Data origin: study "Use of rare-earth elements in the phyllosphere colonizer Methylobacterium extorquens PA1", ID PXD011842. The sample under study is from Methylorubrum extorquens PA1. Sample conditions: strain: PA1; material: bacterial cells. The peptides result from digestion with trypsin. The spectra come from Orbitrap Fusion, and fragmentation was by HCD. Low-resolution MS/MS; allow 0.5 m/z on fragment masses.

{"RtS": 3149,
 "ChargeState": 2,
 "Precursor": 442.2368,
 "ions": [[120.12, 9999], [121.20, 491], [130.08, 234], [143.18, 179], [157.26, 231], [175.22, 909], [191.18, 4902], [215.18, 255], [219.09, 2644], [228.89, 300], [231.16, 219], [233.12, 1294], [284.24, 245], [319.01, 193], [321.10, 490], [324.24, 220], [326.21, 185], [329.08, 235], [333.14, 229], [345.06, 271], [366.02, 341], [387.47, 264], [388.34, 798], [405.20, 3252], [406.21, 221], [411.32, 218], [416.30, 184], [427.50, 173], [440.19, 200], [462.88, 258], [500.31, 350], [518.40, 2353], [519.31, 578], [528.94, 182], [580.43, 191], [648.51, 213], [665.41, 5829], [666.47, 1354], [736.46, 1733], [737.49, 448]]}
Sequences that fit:
1) FAFITER 0.99
Mods: none | Molecular formula: C42H62N10O11 | Matched intensity: 61% | Backbone bonds with an ion: 6 of 6 | Organism: Methylorubrum extorquens
Annotated peaks:
y1-H2O: 157.26
y1: 175.22
a2: 191.18
b2: 219.09
y3-NH3: 388.34
y3: 405.20
y3 13C: 406.21
y4-H2O: 500.31
y4: 518.40
y4 13C: 519.31
b5: 580.43
y5-NH3: 648.51
y5: 665.41
y5 13C: 666.47
y6: 736.46
y6 13C: 737.49